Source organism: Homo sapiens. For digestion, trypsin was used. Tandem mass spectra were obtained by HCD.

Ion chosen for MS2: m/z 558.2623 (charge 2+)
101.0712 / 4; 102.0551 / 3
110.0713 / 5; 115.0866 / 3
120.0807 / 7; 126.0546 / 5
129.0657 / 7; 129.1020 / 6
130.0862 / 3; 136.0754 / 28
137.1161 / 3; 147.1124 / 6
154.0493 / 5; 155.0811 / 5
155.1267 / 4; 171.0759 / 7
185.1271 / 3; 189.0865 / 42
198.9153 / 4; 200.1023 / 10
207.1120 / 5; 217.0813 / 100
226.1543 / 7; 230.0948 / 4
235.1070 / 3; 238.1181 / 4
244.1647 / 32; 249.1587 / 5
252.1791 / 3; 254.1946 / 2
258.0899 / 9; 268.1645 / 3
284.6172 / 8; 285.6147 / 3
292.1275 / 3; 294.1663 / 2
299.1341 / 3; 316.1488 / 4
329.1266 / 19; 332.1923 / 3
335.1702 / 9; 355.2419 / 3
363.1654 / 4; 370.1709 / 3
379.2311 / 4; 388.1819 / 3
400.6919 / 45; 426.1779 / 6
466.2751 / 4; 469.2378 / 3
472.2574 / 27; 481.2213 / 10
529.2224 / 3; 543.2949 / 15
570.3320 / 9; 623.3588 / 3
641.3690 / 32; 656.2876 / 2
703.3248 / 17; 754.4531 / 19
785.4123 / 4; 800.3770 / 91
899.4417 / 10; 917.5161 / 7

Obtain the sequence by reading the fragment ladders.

The neutral mass of the precursor (m/z 558.2623, 2+) is 1114.510 Da.

y ions: C-terminus first, starting mass water plus a proton (19.018):
y1 147.1124: +128.0946 = K
y2 244.1647: +97.0523 = P
y4 472.2574: +228.0927 = a mass that would fit D + L/I, or E + V, or M + P, or N + N
y5 543.2949: +71.0375 = A
y6 703.3248: +160.0299 = C(+57.02)
y7 800.3770: +97.0522 = P
y8 899.4417: +99.0647 = V
Remaining mass between the last y ion and MH+: 216.08 = a mass that would fit D + T, or E + S

b ions in order from the N-terminus, measured from a proton (1.007):
b2 217.0813: +216.0740 = a mass that would fit D + T, or E + S
b3 316.1488: +99.0675 = V

Combined: [gap 216.0740]VPC(cam)A[gap 228.0927]PK. These steps give only the mass of each gap.

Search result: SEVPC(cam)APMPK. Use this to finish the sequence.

The gap of 216.0740 is SE, calculated 216.075.
The gap of 228.0927 is PM, calculated 228.093.
The peptide's calculated mass is 1114.515 Da.

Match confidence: high, 99%
Peak annotations:
y1: 147.1124
y2: 244.1647
y4: 472.2574
y5: 543.2949
y6: 703.3248
y7: 800.3770
y7++: 400.6919
y8: 899.4417
b2: 217.0813
b3: 316.1488
y1-H2O: 129.1020
y1-NH3: 130.0862
y2-H2O: 226.1543
a2: 189.0865
int. PC(cam)-CO: 230.0948
int. PC(cam): 258.0899
int. PC(cam)A: 329.1266
int. PC(cam)AP: 426.1779
imm E: 102.0551